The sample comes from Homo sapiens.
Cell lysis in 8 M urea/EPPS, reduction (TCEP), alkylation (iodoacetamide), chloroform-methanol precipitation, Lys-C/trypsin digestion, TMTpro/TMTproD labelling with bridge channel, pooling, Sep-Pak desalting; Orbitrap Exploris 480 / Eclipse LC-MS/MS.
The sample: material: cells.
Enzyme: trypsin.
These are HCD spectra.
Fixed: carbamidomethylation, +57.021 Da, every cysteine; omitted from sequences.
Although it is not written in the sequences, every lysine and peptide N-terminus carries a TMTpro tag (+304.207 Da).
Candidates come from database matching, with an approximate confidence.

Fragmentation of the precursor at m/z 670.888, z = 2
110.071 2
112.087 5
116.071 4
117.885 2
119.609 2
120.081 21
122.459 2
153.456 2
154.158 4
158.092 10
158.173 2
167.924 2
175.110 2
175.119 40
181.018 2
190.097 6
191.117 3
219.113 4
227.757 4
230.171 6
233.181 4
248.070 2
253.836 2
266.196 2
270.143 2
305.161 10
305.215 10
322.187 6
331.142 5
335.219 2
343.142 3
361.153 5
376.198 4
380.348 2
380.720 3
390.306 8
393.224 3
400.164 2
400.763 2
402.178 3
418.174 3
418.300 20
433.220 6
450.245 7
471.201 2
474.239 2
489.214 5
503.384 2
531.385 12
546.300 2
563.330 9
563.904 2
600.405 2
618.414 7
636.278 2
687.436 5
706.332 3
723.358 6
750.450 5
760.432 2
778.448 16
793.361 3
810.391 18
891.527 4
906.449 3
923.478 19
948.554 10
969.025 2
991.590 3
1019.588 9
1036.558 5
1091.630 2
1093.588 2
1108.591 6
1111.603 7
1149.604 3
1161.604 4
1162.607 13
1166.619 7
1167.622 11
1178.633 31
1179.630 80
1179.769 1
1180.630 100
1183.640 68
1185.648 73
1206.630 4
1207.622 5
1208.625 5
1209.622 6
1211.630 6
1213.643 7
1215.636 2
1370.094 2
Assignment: LISCLGAFR
Est. probability: 99%
Calculated mass: 1339.7607 Da
Share of listed intensity explained: 36%
Cleavages seen: 8 of 8
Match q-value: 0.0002
Taxon: Homo sapiens
Residues whose order the peaks leave open: none
Marked peaks: 175.119 (y1), 322.187 (y2), 393.224 (y3), 450.245 (y4), 563.330 (y5), 723.358 (y6), 810.391 (y7), 923.478 (y8), 418.300 (b1), 531.385 (b2), 618.414 (b3), 778.448 (b4), 891.527 (b5), 948.554 (b6), 1019.588 (b7), 158.092 (y1-NH3), 305.161 (y2-NH3), 376.198 (y3-NH3), 433.220 (y4-NH3), 546.300 (y5-NH3), 706.332 (y6-NH3), 793.361 (y7-NH3), 906.449 (y8-NH3), 600.405 (b3-H2O), 760.432 (b4-H2O), 390.306 (a1), 503.384 (a2), 750.450 (a4), 991.590 (a7), 331.142 (internal-CLG), 343.142 (internal-ISC-H2O), 361.153 (internal-ISC), 402.178 (internal-CLGA), 418.174 (internal-SCLG), 474.239 (internal-ISCL), 112.087 (imm(R-NH3)), 120.081 (imm(F)), 305.215 (intact tag)